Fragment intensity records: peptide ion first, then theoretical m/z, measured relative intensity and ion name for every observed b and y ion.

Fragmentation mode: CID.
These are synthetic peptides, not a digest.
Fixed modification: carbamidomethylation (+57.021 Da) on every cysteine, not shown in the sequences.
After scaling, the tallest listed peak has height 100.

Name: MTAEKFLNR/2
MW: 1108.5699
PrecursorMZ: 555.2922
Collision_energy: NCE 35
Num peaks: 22
175.119 6 y1
233.095 12 b2
281.139 1 b5++
289.162 12 y2
304.133 5 b3
339.208 13 y5++
402.246 38 y3
403.730 10 y6++
411.215 1 b7++
433.175 20 b4
439.248 85 y7++
468.236 1 b8++
489.772 75 y8++
549.314 100 y4
561.270 3 b5
677.409 83 y5
708.339 17 b6
806.452 41 y6
821.423 8 b7
877.489 59 y7
935.466 6 b8
978.537 17 y8

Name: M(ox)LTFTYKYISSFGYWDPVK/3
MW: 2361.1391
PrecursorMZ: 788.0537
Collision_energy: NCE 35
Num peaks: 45
229.634 1 y4++
246.181 1 y2
261.127 11 b2
343.234 17 y3
362.174 4 b3
404.205 3 y6++
451.228 2 b7++
458.261 21 y4
506.250 6 y8++
509.243 9 b4
532.760 11 b8++
549.766 8 y9++
589.302 13 b9++
593.282 9 y10++
610.291 11 b5
644.340 32 y5
649.824 12 y11++
676.334 10 b11++
731.356 17 y12++
749.868 28 b12++
773.354 22 b6
795.404 4 y13++
807.404 29 y6
859.910 14 b14++
864.425 100 y7
876.935 9 y14++
901.449 6 b7
927.459 14 y15++
952.950 19 b15++
1000.993 34 y16++
1010.464 31 b16++
1011.493 33 y8
1058.990 6 b17++
1064.512 17 b8
1098.526 17 y9
1108.059 4 y18++
1177.596 12 b9
1185.557 34 y10
1264.628 6 b10
1298.642 2 y11
1351.660 4 b11
1461.705 2 y12
1498.729 1 b12
1555.750 1 b13
1718.813 1 b14

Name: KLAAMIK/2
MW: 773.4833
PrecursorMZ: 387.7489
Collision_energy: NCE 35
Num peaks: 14
147.113 11 y1
242.186 6 b2
258.154 1 b5++
260.197 5 y2
313.223 1 b3
314.696 1 b6++
323.701 1 y6++
384.261 1 b4
391.237 1 y3
462.274 5 y4
515.301 6 b5
533.312 67 y5
628.385 24 b6
646.396 100 y6

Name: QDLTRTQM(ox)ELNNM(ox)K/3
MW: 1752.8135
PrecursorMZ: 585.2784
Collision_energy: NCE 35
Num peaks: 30
244.093 19 b2
294.148 5 y2
307.666 1 b5++
318.163 4 y5++
357.177 13 b3
358.190 6 b6++
408.191 13 y3
422.220 5 b7++
456.202 35 y7++
458.225 8 b4
495.737 12 b8++
520.231 21 y8++
522.234 78 y4
570.755 33 y9++
614.326 3 b5
616.801 8 b10++
635.318 36 y5
648.805 65 y10++
699.329 70 y11++
715.373 11 b6
755.871 100 y12++
764.361 47 y6
804.361 8 b13++
813.385 13 y13++
843.432 2 b7
911.396 33 y7
990.467 1 b8
1039.455 3 y8
1140.502 2 y9
1346.637 1 b11

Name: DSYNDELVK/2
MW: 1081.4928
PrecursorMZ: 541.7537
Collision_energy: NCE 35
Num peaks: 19
203.066 20 b2
244.658 1 y4++
246.181 18 y2
302.171 1 y5++
359.193 10 y6++
359.265 10 y3
366.130 5 b3
440.724 63 y7++
480.173 9 b4
484.240 11 y8++
488.308 17 y4
595.199 10 b5
603.335 37 y5
717.378 100 y6
724.242 4 b6
837.326 11 b7
880.441 94 y7
936.395 49 b8
967.473 1 y8

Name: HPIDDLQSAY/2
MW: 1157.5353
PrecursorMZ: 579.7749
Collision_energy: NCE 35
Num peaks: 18
182.081 15 y1
235.119 1 b2
253.118 7 y2
340.150 11 y3
346.174 1 b6++
348.203 1 b3
410.203 7 b7++
453.719 11 b8++
463.230 1 b4
468.209 4 y4
489.238 100 b9++
691.341 5 b6
696.320 1 y6
811.347 1 y7
819.400 30 b7
906.432 13 b8
924.431 1 y8
977.469 46 b9

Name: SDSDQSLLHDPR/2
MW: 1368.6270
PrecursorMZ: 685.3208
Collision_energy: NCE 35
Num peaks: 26
203.066 1 b2
272.172 67 y2
290.098 1 b3
375.716 1 y6++
387.199 9 y3
405.125 1 b4
419.233 1 y7++
483.262 1 y8++
492.225 1 b9++
524.258 2 y4
533.184 1 b5
549.739 1 b10++
584.291 6 y10++
598.265 1 b11++
620.216 1 b6
637.342 4 y5
733.300 1 b7
750.426 1 y6
837.458 2 y7
846.384 2 b8
965.516 1 y8
983.443 4 b9
1080.543 2 y9
1098.470 100 b10
1167.575 1 y10
1195.523 1 b11

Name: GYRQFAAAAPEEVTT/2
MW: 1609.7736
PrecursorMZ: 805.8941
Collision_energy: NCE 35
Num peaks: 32
320.182 1 y3
377.193 1 b3
433.219 1 b8++
449.224 1 y4
468.738 1 b9++
505.252 1 b4
517.264 1 b10++
578.267 1 y5
581.786 1 b11++
646.307 9 b12++
652.320 5 b5
675.320 74 y6
695.841 23 b13++
695.852 23 y13++
723.357 11 b6
746.357 79 y7
746.365 79 b14++
777.383 1 y14++
794.394 9 b7
817.394 3 y8
865.432 40 b8
888.431 6 y9
936.469 100 b9
959.468 3 y10
1033.521 1 b10
1106.536 1 y11
1162.564 3 b11
1234.595 1 y12
1291.607 5 b12
1390.675 9 b13
1390.696 9 y13
1491.723 1 b14

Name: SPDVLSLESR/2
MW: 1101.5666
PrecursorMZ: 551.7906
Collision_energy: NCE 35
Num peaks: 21
175.119 1 y1
185.092 4 b2
262.151 15 y2
300.119 22 b3
352.701 2 y6++
391.194 18 y3
399.187 45 b4
402.235 1 y7++
459.748 2 y8++
504.278 19 y4
508.275 17 y9++
512.271 39 b5
591.310 84 y5
599.304 6 b6
704.394 100 y6
712.388 3 b7
803.462 13 y7
841.430 9 b8
918.489 19 y8
928.462 1 b9
1015.542 1 y9